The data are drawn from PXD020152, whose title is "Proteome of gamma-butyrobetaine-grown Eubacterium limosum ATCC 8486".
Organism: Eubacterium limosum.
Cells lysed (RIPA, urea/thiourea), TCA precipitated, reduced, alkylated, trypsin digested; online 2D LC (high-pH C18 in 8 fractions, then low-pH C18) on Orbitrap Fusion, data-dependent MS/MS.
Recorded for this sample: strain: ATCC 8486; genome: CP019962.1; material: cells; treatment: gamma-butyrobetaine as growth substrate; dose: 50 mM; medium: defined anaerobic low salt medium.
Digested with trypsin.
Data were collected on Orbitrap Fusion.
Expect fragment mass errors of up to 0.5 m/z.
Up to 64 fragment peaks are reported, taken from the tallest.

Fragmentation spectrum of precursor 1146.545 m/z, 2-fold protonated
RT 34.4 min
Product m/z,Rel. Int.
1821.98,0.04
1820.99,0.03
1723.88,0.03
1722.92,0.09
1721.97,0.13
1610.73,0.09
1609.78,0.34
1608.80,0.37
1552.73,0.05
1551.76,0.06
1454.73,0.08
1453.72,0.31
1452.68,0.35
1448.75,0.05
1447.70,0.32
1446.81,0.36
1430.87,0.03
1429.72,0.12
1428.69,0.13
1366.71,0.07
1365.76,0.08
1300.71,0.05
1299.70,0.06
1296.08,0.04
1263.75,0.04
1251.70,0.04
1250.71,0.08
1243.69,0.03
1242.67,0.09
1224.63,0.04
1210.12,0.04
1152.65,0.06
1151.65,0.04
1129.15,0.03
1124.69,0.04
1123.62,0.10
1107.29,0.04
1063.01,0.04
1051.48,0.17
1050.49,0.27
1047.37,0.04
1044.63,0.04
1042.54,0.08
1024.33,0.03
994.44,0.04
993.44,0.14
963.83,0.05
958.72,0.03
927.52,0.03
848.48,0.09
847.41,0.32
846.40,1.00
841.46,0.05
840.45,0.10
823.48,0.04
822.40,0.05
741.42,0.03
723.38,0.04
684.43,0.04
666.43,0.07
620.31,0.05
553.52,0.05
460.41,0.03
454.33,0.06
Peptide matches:
1) EAGVDVIGVSDVTGFPEC[Carbamidomethyl]LDGR [99%]
Modified residues: carbamidomethylation on C18
Formula: C97H154N26O36S
Monoisotopic mass: 2291.0740 Da
Explained intensity: 87%
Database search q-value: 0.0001
Neutral mass: 2291.075 Da
Identified fragments: y7 (846.40), y15 (1608.80), b15 (1446.81), y13 (1452.68), y15 iso1 (1609.78), b15 iso1 (1447.70), y7 iso1 (847.41), y13 iso1 (1453.72), y9 (1050.49), y9 iso1 (1051.48), y8 (993.44), y16 (1721.97), b15-H2O (1428.69), b15-H2O iso1 (1429.72), b9 (840.45), b12-H2O (1123.62), y16 iso1 (1722.92), b13 (1242.67), y12 (1365.76), y11 (1250.71), b11 (1042.54), y12 iso1 (1366.71), b7-H2O (666.43), y14 (1551.76), b14 (1299.70), b5-H2O (454.33), b9-H2O (822.40), y14 iso1 (1552.73), y5 (620.31), b9 iso1 (841.46), b14 iso1 (1300.71), b13-H2O (1224.63), y17 iso1 (1821.98), b12-H2O iso1 (1124.69), y11 iso1 (1251.70), b8-H2O (723.38), b7 (684.43), y8 iso1 (994.44), y10 (1151.65), y4 (460.41), b13 iso1 (1243.69), y17 (1820.99), b10 (927.52), b8 (741.42)